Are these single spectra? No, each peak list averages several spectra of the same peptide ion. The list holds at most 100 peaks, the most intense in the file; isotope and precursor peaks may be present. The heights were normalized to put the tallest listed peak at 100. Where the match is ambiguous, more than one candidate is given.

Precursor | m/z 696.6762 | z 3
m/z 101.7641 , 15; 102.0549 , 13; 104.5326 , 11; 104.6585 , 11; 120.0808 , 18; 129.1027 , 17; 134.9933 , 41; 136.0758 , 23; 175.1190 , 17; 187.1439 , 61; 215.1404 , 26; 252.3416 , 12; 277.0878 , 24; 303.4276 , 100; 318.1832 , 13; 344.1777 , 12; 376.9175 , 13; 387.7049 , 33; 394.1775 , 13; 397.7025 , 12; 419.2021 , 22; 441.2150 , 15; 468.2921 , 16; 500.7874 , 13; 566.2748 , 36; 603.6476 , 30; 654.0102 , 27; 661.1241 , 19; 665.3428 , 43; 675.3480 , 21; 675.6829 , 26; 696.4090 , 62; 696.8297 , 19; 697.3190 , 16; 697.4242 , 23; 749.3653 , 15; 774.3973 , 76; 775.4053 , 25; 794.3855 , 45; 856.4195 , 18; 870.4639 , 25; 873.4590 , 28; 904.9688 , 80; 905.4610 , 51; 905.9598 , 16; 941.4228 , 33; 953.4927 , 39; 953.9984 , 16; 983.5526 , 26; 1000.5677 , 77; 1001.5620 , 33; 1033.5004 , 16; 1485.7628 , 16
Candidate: RFDFVEM(+15.99)M(+15.99)PDLSLLSGAK (prob. 90%)
Intensity explained: 29%; Stretches of unproven order: R1-D3, P9-K18
Ion assignments:
* 1000.5677 = y10
* 794.3855 = b6
* 665.3428 = b5
* 566.2748 = b4
* 1001.5620 = y10 isotope
* 941.4228 = b7
* 983.5526 = y10-NH3
* 675.6829 = precursor-CH4SO³⁺ isotope
* 419.2021 = b3
* 675.3480 = precursor-CH4SO³⁺
* 120.0808 = imm(F)
* 129.1027 = y1-H2O
* 500.7874 = y10²⁺
* 102.0549 = imm(E)
* 397.7025 = b6²⁺

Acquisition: Sample origin: Escherichia coli. Dissociation method: HCD.